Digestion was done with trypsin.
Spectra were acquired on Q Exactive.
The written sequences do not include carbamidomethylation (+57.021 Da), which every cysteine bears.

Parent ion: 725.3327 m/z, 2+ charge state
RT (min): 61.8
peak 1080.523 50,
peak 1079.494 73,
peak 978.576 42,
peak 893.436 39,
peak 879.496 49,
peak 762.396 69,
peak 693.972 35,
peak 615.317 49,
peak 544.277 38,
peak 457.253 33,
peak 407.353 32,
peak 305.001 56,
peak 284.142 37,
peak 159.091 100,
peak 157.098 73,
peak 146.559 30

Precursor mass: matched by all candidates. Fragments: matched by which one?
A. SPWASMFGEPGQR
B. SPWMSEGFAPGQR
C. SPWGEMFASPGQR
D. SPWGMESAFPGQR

C
Count of matched b and y ions: 2 for A, 2 for B, 6 for C and 3 for D.

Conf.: 0.99
Peak assignments:
ion	m/z
W immonium	159.091
a2	157.098
y10	1079.494
y7	762.396
y6	615.317
y8	893.436
y5	544.277
int PW	284.142
y4	457.253